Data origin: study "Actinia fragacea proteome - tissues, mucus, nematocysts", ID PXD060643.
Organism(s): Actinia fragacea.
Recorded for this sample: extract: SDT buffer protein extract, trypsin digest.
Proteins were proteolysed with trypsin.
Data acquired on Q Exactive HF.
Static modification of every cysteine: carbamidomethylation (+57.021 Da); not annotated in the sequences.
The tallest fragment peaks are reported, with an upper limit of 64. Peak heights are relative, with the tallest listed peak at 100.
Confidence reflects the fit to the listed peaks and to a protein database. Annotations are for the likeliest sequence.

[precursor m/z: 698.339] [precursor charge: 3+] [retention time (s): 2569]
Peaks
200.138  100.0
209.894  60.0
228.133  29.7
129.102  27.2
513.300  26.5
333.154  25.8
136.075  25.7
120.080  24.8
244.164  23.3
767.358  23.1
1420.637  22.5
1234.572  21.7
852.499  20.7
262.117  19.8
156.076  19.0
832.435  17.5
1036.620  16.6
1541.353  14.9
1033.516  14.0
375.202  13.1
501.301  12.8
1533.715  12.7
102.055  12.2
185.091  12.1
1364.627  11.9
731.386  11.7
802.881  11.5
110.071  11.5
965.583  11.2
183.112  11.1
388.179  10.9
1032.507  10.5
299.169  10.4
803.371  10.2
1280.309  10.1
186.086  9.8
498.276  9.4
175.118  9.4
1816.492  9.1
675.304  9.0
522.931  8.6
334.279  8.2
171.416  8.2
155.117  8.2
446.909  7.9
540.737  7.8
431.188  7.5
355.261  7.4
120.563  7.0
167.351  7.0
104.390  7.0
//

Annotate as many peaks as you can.
- a2, 200.138
- b2, 228.133
- y1-H2O, 129.102
- int. FNA, 333.154
- imm. F, 120.080
- y2, 244.164
- y14^2+, 767.358
- y13, 1420.637
- y11, 1234.572
- y7, 832.435
- b3, 375.202
- y4, 501.301
- y14, 1533.715
- imm. E, 102.055
- y6, 731.386
- y15^2+, 802.881
- y9, 1032.507
- int. NAL, 299.169

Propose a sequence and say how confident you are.
NLFNALGESDAETTEEKPK
ID confidence: very high, 99%

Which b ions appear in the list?
b2 and b3.

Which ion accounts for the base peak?
mz=200.138; ion=a2; description=the first 2 residues (NL), charge 1+, minus CO

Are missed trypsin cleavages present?
There are none.

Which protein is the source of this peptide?
Collagen alpha-1(II) chain-like (LOC116307612, A0A6P8JA94, Actinia tenebrosa), residues 1204 to 1222.